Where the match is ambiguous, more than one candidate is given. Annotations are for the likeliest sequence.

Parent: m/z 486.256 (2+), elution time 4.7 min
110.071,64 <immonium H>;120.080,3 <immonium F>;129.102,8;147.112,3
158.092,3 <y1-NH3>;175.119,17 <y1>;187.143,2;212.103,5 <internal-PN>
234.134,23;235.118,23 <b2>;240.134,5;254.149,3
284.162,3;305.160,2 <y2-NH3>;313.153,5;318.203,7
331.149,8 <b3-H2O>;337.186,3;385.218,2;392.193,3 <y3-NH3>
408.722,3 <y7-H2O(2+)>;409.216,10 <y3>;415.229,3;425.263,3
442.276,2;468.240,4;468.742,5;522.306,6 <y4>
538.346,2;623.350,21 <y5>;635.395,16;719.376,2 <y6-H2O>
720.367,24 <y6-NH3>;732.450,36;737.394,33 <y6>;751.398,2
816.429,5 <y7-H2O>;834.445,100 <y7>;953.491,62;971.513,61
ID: HPNTLSFR
Estimated probability: 0.99
Mods: none | Molecular formula: C43H66N14O12 | Theoretical neutral mass: 970.4985 Da | Intensity explained: 56% | Cleavages seen: 6 of 7 | Observed mass: 970.497 Da | Residues the ladder does not order: S6-F7

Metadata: Peptides were generated by digestion with trypsin. Mass spectrometer: Orbitrap Fusion Lumos.